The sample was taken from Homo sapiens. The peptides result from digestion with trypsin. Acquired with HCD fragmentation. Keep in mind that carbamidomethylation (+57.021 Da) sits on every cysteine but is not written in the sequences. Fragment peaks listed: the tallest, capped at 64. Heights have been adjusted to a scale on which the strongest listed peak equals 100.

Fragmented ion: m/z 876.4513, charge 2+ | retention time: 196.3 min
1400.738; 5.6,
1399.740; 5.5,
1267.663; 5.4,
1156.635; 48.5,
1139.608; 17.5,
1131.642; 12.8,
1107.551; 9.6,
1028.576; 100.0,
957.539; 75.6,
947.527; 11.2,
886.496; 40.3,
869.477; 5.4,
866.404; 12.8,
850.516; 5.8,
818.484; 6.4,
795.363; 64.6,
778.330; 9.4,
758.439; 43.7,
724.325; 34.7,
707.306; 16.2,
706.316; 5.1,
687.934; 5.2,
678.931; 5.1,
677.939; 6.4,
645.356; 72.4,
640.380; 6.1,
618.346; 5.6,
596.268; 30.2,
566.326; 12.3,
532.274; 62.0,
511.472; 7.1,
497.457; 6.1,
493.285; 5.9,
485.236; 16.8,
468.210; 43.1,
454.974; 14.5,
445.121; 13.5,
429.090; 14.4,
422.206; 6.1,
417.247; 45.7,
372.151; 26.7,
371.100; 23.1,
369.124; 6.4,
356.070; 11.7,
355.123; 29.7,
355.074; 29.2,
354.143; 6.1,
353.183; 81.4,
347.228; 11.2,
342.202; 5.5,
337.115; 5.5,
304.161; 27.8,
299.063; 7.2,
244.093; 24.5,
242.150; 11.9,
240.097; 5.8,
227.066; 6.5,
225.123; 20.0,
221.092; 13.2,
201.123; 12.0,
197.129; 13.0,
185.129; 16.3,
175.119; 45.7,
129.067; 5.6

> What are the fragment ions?
y9 (1028.576); b3 (353.183); y8 (957.539); y5 (645.356); b7 (795.363); y4 (532.274); y10 (1156.635); y3 (417.247); y1 (175.119); y6 (758.439); b4 (468.210); y7 (886.496); b6 (724.325); b5 (596.268); y2 (304.161); int(QDQ) (372.151); int(QD) (244.093); b2 (225.123); y10-NH3 (1139.608); int(LQDQ) (485.236); b6-NH3 (707.306); a2 (197.129); b8 (866.404); int(LQ) (242.150); b10 (1107.551); b7-NH3 (778.330); int(ILD) (342.202); y7-NH3 (869.477); y11-NH3 (1267.663); b6-H2O (706.316)

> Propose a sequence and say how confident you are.
[Gln->pyro-Glu]-QLQDQQAAQILDLER - confident, 99%

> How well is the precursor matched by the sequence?
The m/z should be 876.4498 in theory, so the error is +1.8 ppm.